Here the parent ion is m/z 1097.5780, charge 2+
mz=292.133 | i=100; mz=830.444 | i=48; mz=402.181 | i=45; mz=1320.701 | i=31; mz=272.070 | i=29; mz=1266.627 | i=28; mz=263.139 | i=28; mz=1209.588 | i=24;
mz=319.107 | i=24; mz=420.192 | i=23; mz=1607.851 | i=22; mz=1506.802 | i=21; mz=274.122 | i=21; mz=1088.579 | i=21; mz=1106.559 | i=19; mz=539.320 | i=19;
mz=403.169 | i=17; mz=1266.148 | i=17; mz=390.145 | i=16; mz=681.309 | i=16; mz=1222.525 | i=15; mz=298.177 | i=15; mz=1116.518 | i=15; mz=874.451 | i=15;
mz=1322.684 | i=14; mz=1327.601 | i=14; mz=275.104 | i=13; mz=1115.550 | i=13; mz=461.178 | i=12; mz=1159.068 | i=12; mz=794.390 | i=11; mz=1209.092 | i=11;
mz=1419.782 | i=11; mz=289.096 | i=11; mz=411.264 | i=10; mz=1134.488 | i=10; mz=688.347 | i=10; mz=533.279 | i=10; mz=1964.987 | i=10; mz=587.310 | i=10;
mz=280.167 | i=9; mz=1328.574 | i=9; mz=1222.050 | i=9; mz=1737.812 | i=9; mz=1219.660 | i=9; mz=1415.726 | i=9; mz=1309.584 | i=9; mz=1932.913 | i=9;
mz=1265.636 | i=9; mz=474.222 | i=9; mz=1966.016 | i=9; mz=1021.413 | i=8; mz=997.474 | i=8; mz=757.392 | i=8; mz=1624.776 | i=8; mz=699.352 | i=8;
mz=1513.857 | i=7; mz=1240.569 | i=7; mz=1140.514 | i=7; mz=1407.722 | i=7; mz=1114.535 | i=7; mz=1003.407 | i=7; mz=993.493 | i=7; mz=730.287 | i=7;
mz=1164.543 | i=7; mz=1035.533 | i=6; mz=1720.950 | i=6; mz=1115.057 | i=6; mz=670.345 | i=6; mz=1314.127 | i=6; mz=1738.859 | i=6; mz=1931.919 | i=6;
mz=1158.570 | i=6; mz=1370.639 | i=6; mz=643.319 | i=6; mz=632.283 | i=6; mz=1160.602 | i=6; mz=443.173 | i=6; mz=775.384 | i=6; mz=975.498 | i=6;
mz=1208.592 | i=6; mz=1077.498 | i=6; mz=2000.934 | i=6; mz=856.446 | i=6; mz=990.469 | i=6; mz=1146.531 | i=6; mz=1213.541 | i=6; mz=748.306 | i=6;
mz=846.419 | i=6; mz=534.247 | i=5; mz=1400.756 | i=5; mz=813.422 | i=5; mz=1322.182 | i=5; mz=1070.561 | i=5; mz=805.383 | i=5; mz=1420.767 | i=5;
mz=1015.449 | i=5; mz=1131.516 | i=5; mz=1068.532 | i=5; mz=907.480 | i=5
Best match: TKEDLTSVTLAQIIFEEEK
Confidence: secure, 99%
Calculated mass: 2193.1416 Da
Error: -0.1 ppm
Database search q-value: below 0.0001
Labelled peaks: 474.222: b4, 534.247: y4, 587.310: b5, 670.345: b6-18, 681.309: y5, 688.347: b6, 775.384: b7, 794.390: y6, 856.446: b8-18, 874.451: b8, 907.480: y7, 975.498: b9, 1035.533: y8, 1070.561: b10-18, 1088.579: b10, 1106.559: y9, 1219.660: y10, 1320.701: y11, 1400.756: b13, 1419.782: y12, 1506.802: y13, 1513.857: b14, 1607.851: y14, 1720.950: y15, 1964.987: y17

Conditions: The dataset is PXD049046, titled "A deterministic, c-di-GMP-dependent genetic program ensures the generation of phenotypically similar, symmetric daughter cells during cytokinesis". The biological material was derived from Myxococcus xanthus. Conditions of this sample: material: cells; treatment: biotin 100 µM and cephalexin 35 µg/ml; time: 4 h; medium: 1% CTT liquid medium; extract: streptavidin enrichment of biotinylated proteins, on-bead tryptic digest. The proteins underwent trypsin digestion. The mass spectrometer used was Orbitrap Exploris 480, with HCD as the fragmentation method.